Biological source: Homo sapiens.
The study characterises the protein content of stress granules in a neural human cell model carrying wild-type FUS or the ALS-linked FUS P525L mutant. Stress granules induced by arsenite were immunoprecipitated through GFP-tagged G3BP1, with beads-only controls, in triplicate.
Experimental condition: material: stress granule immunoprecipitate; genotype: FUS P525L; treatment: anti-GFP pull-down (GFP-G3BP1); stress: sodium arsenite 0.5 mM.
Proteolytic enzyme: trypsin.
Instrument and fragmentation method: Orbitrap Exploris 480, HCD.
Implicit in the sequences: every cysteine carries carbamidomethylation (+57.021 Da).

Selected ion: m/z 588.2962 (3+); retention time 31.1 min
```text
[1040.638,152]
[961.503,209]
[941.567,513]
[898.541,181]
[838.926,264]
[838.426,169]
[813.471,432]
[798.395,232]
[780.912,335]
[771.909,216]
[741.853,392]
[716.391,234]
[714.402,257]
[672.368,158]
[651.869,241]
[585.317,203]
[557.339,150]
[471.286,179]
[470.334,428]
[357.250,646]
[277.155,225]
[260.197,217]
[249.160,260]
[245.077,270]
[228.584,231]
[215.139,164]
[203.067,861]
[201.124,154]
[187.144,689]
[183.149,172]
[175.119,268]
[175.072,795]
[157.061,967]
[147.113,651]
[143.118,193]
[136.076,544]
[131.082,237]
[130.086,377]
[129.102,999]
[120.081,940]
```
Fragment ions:
y1: 147.113
y2: 260.197
y3: 357.250
y4: 470.334
y6: 714.402
y7: 813.471
y8: 941.567
y8 2+: 471.286
y9: 1040.638
y11 2+: 651.869
y12 2+: 716.391
y13 2+: 780.912
y14 2+: 838.426
b2: 203.067
y1-H2O: 129.102
y1-NH3: 130.086
y13-H2O 2+: 771.909
a2: 175.072
internal DE: 245.077
imm. F: 120.081
y14 2+ isotope: 838.926
Top candidate: SDEEDFVKVEDLPLK (confidence 0.99)
Modified residues: none | Calculated mass: 1761.8673 Da | Precursor mass error: -0.3 ppm | Explained intensity: 62% | Protein: Pericentriolar material 1 protein (PCM1, Q15154) | Species: Homo sapiens | Order taken from the database: D5-F6, E10-D11